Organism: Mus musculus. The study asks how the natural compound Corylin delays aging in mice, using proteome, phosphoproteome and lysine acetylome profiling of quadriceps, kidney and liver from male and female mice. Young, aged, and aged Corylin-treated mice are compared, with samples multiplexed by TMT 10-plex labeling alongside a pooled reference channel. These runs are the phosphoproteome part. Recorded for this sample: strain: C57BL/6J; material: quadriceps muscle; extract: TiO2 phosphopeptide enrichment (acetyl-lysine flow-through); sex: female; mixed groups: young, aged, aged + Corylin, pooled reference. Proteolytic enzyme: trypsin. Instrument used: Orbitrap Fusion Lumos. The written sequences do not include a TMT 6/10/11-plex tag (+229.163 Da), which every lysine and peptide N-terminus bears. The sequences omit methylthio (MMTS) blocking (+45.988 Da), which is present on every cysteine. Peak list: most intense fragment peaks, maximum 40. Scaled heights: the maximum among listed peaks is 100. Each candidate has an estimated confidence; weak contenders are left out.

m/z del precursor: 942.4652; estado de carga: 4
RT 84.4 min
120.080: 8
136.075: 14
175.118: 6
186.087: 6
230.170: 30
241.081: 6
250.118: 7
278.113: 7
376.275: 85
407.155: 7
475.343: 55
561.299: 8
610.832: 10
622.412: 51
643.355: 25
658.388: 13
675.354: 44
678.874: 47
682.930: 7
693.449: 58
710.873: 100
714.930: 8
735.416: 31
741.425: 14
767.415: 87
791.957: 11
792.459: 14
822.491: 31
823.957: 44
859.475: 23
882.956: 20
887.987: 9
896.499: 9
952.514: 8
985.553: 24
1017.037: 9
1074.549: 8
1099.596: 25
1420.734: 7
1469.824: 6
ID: M[+15.9949]KEEEVEALLAGQ[+0.9840]EDSNGCINYEAFVK
Est. probability: 40%
Runners-up: M[+15.9949]KEEEVEALLAGQEDSN[+0.9840]GCINYEAFVK (35%); M[+15.9949]KEEEVEALLAGQEDSNGCINYEAFVK at M+1 (15%)
Identified fragments, assuming the first:
immonium F 120.080
immonium Y 136.075
intact tag 230.170
internal-NY-CO 250.118
internal-NY 278.113
y1 376.275
internal-NYE 407.155
y2 475.343
b5(2+) 561.299
b6(2+) 610.832
y3 622.412
b7(2+) 675.354
y4 693.449
b8(2+) 710.873
b9(2+) 767.415
y5 822.491
b10(2+) 823.957
b11(2+) 859.475
b12(2+) 887.987
b13(2+) 952.514
y6 985.553
b14(2+) 1017.037
b15(2+) 1074.549
y7 1099.596
b8 1420.734
b9-CH4SO 1469.824